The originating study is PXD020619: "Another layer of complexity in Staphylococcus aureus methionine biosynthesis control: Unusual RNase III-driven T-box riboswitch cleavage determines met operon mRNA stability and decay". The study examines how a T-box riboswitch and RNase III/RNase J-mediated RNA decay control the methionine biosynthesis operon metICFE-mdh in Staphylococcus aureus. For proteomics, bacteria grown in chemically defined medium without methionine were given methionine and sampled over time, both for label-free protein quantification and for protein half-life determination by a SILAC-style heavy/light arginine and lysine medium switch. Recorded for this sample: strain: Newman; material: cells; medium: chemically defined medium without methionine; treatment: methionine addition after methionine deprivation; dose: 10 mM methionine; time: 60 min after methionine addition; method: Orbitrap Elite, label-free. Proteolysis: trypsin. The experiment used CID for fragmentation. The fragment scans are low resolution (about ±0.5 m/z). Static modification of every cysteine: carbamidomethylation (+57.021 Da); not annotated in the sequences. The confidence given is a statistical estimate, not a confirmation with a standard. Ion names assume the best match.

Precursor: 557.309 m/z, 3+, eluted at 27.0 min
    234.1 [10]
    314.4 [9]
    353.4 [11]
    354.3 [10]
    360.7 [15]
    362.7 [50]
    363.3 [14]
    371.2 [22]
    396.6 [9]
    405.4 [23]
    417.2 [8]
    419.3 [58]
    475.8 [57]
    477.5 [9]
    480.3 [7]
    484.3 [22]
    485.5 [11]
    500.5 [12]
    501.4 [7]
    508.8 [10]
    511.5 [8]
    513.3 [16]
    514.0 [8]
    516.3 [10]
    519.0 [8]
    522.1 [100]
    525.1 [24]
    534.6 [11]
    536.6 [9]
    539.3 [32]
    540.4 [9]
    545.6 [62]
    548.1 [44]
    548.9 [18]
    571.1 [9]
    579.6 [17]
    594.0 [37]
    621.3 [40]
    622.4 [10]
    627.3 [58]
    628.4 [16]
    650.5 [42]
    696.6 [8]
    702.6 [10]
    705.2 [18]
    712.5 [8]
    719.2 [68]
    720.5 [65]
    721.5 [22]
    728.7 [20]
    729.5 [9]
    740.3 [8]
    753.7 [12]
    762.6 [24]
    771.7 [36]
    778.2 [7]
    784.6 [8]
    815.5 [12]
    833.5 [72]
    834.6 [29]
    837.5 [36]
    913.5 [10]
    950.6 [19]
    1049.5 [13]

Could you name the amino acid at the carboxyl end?
K (lysine).

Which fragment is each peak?
234.1,y2 +SK
371.2,y3 +H
484.3,y4 +I
621.3,y5 +H
720.5,y6 +V
833.5,y7 +I
417.2,y7++
522.1,y9++ +PL
579.6,y10++ +N
513.3,b5
627.3,b6 +N
314.4,b6++
362.7,b7++ +P
837.5,b8 +L
419.3,b8++
950.6,b9 +I
475.8,b9++
1049.5,b10 +V
594.0,b11++ +H
396.6,b11+++
650.5,b12++ +I
719.2,b13++ +H
762.6,b14++ +S
815.5,y7-H2O
516.3,b10-H2O++
622.4,y5 13C
628.4,b6 13C
721.5,y6 13C
834.6,y7 13C

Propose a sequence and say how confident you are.
- GRPSDNPLIVHIHSK, 99%